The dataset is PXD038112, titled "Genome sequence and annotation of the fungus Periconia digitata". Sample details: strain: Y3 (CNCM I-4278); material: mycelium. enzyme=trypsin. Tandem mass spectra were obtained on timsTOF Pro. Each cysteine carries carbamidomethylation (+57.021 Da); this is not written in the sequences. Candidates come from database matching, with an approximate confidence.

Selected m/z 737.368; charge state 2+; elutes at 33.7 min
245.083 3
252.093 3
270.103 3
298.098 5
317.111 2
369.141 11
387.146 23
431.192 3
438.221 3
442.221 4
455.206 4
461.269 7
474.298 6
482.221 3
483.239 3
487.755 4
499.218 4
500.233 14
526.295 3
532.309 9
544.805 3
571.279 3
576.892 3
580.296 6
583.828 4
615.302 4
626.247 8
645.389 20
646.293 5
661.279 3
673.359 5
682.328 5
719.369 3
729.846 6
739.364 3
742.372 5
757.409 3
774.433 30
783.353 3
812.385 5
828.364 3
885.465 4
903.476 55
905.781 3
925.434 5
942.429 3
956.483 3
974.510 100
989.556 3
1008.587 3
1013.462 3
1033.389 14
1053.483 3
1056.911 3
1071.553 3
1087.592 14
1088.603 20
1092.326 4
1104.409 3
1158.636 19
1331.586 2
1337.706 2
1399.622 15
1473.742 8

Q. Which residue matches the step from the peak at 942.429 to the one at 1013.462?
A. The gap equals 71.033 and corresponds to alanine (A), which has a residue mass of 71.037.

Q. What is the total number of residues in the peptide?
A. Residues: 14.

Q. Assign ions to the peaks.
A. 461.269 [y4], 532.309 [y5], 645.389 [y6], 774.433 [y7], 903.476 [y8], 974.510 [y9], 487.755 [y9++], 1087.592 [y10], 1158.636 [y11], 387.146 [b4], 500.233 [b5], 571.279 [b6], 942.429 [b9], 1013.462 [b10], 757.409 [y7-NH3], 885.465 [y8-H2O], 956.483 [y9-H2O], 298.098 [b3-H2O], 369.141 [b4-H2O], 482.221 [b5-H2O], 1473.742 [precursor]

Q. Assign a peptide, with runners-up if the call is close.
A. EDAALAEELANSIK (99%)

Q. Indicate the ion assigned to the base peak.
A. The peak at m/z 974.510 is assigned to y9, which represents the last 9 residues (AEELANSIK), charge 1+.

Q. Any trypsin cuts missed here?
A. No missed sites.

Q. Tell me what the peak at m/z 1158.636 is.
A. Peak at m/z 1158.636, assigned y11: the last 11 residues (ALAEELANSIK), charge 1+.

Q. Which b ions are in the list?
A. b4, b5, b6, b9 and b10.